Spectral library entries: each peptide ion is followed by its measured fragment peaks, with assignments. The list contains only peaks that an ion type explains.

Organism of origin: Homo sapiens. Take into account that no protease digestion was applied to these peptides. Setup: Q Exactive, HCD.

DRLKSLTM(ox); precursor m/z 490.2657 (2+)
166.053 = 80 [y1]
173.128 = 4 [int. SL-CO]
201.123 = 5 [int. SL]
203.103 = 14 [y2-CH4SO]
249.090 = 11 [y2-H2O]
255.109 = 7 [b2-NH3]
267.101 = 47 [y2]
272.135 = 6 [b2]
291.672 = 3 [b5-H2O^2+]
357.220 = 5 [b6^2+]
385.215 = 3 [b3]
398.737 = 25 [b7-H2O^2+]
400.753 = 10 [y7-CH4SO^2+]
407.743 = 9 [b7^2+]
423.747 = 5 [y7-H2O^2+]
432.753 = 34 [y7^2+]
458.266 = 100 [precursor-CH4SO^2+]
481.260 = 35 [precursor-H2O^2+]
513.314 = 20 [b4]
582.336 = 5 [b5-H2O]
600.346 = 11 [b5]
685.436 = 24 [a6]
695.421 = 3 [b6-H2O]
708.395 = 3 [y6]
713.430 = 39 [b6]
786.484 = 8 [a7]
796.467 = 22 [b7-H2O]
814.478 = 24 [b7]
How sure: 0.99

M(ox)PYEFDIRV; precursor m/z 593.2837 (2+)
136.075 = 18 [Y immonium]
181.097 = 24 [b2-CH4SO]
217.100 = 10 [a2]
233.128 = 6 [int. PY-CO]
245.095 = 14 [b2]
261.123 = 5 [int. PY]
265.118 = 4 [int. YE-CO]
274.187 = 7 [y2]
293.113 = 5 [int. YE]
325.187 = 3 [y5^2+]
344.160 = 7 [b3-CH4SO]
387.271 = 100 [y3]
390.146 = 3 [b3-H2O]
408.158 = 10 [b3]
473.203 = 6 [b4-CH4SO]
502.298 = 14 [y4]
519.765 = 21 [y8^2+]
534.741 = 5 [b8^2+]
537.200 = 5 [b4]
561.284 = 69 [precursor-CH4SO^2+]
584.276 = 24 [precursor-H2O^2+]
649.366 = 44 [y5]
652.261 = 4 [int. PYEFD]
735.297 = 25 [b6-CH4SO]
760.395 = 6 [y6-H2O]
778.408 = 53 [y6]
781.285 = 7 [b6-H2O]
799.294 = 10 [b6]
941.470 = 51 [y7]
1038.523 = 29 [y8]
How sure: 0.99

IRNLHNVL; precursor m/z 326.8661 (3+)
110.071 = 16 [H immonium]
132.102 = 25 [y1]
252.109 = 3 [int. HN]
317.692 = 41 [b5^2+]
365.708 = 1 [b6-H2O^2+]
366.200 = 3 [b6-NH3^2+]
374.714 = 100 [b6^2+]
384.235 = 2 [b3]
415.735 = 1 [b7-NH3^2+]
424.248 = 7 [b7^2+]
469.323 = 3 [a4]
497.319 = 11 [b4]
606.385 = 2 [a5]
634.377 = 17 [b5]
748.420 = 4 [b6]
How sure: 0.99

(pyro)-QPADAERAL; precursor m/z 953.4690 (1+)
187.072 = 1 [int. AD]
201.087 = 1 [int. AE]
258.108 = 1 [int. ADA]
316.114 = 1 [int. DAE]
357.188 = 1 [int. AER]
359.240 = 15 [y3]
387.150 = 1 [int. ADAE]
395.156 = 19 [b4]
438.198 = 1 [a5]
466.193 = 22 [b5]
471.255 = 2 [y4-NH3]
488.282 = 2 [y4]
559.319 = 100 [y5]
577.224 = 2 [b6-H2O]
595.234 = 7 [b6]
656.334 = 3 [y6-H2O]
657.323 = 2 [y6-NH3]
674.348 = 2 [y6]
723.338 = 3 [a7]
734.306 = 3 [b7-NH3]
745.386 = 4 [y7]
751.336 = 21 [b7]
794.379 = 5 [a8]
805.347 = 7 [b8-NH3]
822.372 = 9 [b8]
935.457 = 6 [precursor-H2O]
How sure: 0.99